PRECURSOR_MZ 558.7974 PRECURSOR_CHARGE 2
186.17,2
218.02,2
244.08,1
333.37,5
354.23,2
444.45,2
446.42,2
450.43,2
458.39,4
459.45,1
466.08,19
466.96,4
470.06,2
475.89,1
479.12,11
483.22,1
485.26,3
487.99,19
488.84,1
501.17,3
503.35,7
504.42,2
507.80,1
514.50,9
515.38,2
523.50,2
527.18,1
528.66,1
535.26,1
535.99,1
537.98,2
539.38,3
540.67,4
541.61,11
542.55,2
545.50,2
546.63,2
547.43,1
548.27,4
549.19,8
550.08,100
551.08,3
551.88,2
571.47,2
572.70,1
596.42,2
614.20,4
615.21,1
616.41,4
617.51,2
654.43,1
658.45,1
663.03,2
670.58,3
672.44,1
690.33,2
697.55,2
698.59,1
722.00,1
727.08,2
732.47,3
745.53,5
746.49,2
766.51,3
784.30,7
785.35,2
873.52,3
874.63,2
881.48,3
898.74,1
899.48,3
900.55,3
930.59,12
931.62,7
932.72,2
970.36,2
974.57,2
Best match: AATQELGLDAK, probability 99%
Modified residues: none
Elemental formula: C47H81N13O18
Monoisotopic mass: 1115.5823 Da
Share of listed intensity explained: 59%
Protein: ATP citrate synthase (LEL_09647, A0A168C7X5)
Position in protein: 447-457
Measured neutral mass: 1115.580 Da
Residues the ladder does not order: A10-K11
Explained peaks:
218.02 → y2
333.37 → y3
446.42 → y4
479.12 → y9-H2O++
485.26 → y5-H2O
487.99 → y9++
501.17 → b5
503.35 → y5
504.42 → y5 13C
514.50 → y10-H2O++
523.50 → y10++
550.08 → precursor-H2O++
596.42 → b6-H2O
614.20 → b6
615.21 → b6 13C
616.41 → y6
617.51 → y6 13C
745.53 → y7
746.49 → y7 13C
766.51 → b8-H2O
784.30 → b8
785.35 → b8 13C
873.52 → y8
874.63 → y8 13C
881.48 → b9-H2O
899.48 → b9

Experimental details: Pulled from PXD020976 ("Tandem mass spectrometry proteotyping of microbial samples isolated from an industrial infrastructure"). Proteins were digested with trypsin. Measurements were performed with LTQ Orbitrap as the instrument. Fragment masses are of low resolution, good to about 0.5 m/z.